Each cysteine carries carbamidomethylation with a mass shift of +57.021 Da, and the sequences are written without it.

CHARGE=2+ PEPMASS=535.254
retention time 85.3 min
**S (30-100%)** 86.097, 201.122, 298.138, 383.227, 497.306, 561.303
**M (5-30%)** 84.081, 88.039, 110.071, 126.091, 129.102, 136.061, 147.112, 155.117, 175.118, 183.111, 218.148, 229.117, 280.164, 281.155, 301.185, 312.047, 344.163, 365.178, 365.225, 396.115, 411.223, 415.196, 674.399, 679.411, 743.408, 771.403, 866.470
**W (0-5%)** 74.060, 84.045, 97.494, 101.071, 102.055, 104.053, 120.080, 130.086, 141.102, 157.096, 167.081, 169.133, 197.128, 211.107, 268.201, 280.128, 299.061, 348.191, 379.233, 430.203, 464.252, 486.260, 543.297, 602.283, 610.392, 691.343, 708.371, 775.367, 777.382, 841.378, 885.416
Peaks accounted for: 84.081: imm(K-NH3), 86.097: imm(L/I), 88.039: a1+, 104.053: imm(M), 129.102: y1-H2O+, 130.086: y1-NH3+, 147.112: y1+, 169.133: PV-CO internal, 197.128: PV internal, 201.122: a2+, 211.107: b2-H2O+, 218.148: y2+, 229.117: b2+, 281.155: y5++, 298.138: b3-H3PO4+, 301.185: y3-CH4SO+, 344.163: PVM[Oxidation] internal, 396.115: b3+, 411.223: b4-H3PO4+, 415.196: PVM[Oxidation]A internal, 464.252: y4+, 486.260: prec-H3PO4++, 497.306: y5-CH4SO+, 561.303: y5+, 610.392: y6-CH4SO+, 743.408: y7-H3PO4+, 777.382: y7-CH4SO+, 841.378: y7+
Proposed peptide: DLS[Phospho]LPVM[Oxidation]AK (near certain)
Modified residues: phosphorylation on S3 and oxidation on M7
Formula: C43H77N10O17PS
Theoretical neutral mass: 1068.4926 Da
Explained intensity: 68%
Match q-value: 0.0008
Neutral mass: 1068.493 Da
Residues the ladder does not order: D1-L2, V6-M7

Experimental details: Organisms in this study: Macaca mulatta and Rattus norvegicus. Sample details: material: dorsolateral prefrontal cortex; time: 25.3 years of age; age group: aged; extract: heat-stable fraction, TiO2 phosphopeptide enrichment. Digestion was done with trypsin. Recorded on Q Exactive.